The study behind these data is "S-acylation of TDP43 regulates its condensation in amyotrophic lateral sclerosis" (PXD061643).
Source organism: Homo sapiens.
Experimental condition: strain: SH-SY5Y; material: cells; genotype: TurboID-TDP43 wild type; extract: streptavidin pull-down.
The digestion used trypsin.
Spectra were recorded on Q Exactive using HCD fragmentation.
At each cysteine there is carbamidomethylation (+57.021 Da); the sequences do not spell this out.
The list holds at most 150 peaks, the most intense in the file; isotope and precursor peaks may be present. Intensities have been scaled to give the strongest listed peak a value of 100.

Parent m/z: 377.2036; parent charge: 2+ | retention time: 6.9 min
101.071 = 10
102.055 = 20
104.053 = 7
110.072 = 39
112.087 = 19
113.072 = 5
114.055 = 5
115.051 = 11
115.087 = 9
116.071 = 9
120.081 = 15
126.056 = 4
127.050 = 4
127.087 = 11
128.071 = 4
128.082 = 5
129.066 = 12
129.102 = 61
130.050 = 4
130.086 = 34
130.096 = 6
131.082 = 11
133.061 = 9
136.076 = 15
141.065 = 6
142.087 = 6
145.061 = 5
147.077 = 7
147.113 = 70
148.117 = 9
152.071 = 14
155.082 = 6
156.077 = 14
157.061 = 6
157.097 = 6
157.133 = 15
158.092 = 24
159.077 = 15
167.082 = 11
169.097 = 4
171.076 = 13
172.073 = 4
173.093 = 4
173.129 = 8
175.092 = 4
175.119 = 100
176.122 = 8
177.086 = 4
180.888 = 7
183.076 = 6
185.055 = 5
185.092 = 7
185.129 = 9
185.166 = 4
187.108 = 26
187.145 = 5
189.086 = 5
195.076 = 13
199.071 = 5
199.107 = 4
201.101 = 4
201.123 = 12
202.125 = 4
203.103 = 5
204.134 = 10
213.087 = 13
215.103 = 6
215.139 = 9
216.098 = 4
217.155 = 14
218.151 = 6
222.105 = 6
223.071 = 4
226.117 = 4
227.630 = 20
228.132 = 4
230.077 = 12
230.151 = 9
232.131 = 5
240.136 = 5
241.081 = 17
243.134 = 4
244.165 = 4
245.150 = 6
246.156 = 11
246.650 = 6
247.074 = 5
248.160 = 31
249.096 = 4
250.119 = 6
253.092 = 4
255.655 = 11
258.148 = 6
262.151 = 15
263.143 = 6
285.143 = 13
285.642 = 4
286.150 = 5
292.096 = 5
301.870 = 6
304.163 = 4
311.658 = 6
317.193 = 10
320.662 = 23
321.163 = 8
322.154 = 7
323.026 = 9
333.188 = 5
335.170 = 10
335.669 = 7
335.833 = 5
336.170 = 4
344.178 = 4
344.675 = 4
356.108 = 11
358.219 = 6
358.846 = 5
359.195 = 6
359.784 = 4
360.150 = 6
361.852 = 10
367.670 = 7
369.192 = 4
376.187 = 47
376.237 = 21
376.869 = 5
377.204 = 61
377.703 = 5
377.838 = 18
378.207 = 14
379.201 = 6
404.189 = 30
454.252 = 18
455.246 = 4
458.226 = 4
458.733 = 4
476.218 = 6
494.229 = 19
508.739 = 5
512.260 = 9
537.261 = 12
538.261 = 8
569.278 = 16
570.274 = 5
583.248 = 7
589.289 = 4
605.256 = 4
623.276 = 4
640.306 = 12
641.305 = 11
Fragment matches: 110.072 (immonium H) | 112.087 (immonium R-NH3) | 157.133 (a2) | 158.092 (y1-NH3) | 175.119 (y1) | 176.122 (y1 isotope) | 185.129 (b2) | 227.630 (y4^2) | 228.132 (y4^2 isotope) | 246.156 (y2) | 285.143 (y5^2) | 285.642 (y5^2 isotope) | 311.658 (y6-H2O^2) | 317.193 (y3) | 320.662 (y6^2) | 321.163 (y6^2 isotope) | 377.204 (p^2) | 377.703 (p^2 isotope) | 454.252 (y4) | 569.278 (y5)
Candidate sequences:
1. LADHAAR (99%)
Modifications: none; Molecular formula: C31H52N12O10; Calculated monoisotopic mass: 752.3929 Da; Backbone bonds with an ion: 6 of 6; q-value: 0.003; Protein match: Exportin-1 (XPO1, O14980); Residues whose order the peaks leave open: none